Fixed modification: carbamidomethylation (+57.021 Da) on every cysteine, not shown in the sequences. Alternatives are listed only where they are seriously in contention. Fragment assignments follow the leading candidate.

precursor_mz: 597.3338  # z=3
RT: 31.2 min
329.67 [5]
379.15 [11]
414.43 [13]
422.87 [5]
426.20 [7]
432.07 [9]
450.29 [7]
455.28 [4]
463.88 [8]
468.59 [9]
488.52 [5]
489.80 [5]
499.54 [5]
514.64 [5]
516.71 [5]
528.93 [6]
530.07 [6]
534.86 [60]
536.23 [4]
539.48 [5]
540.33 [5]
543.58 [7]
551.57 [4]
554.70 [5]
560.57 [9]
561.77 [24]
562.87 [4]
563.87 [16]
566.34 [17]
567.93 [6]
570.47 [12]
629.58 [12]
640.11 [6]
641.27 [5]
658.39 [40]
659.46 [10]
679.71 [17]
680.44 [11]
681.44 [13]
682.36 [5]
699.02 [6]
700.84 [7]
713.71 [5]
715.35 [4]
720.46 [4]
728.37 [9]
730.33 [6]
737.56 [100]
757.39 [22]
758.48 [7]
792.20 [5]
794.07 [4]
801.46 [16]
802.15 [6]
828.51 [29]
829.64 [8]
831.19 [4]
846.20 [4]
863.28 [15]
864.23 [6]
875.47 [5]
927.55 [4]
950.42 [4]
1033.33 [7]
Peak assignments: 379.15: y7²⁺, 432.07: b4 or b9²⁺, 534.86: y16³⁺, 563.87: y17³⁺, 629.58: y13²⁺, 658.39: y6, 659.46: y6+i, 679.71: y14²⁺, 728.37: y15-H2O²⁺, 737.56: y15²⁺, 757.39: y7, 758.48: y7+i, 794.07: b16²⁺, 801.46: y16²⁺, 828.51: y8, 829.64: y8+i, 863.28: b9, 864.23: b9+i, 927.55: y9, 1033.33: b11
Call: TSKDTTASAVAVGLRQGK, 0.99
Mods: none
Chemical formula: C74H132N24O27
Monoisotopic mass: 1788.9694 Da
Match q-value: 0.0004
Protein: Trifunctional enzyme subunit alpha, mitochondrial (Hadha, Q8BMS1)
Location: 517-534
Measured neutral mass: 1788.980 Da

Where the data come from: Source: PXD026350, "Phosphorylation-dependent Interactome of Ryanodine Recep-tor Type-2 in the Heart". Origin (species): Mus musculus. Conditions of this sample: material: heart ventricle lysate. The protein sample was treated with trypsin for digestion. The spectra come from LTQ Orbitrap Discovery, and fragmentation was by CID. Expect fragment mass errors of up to 0.5 m/z.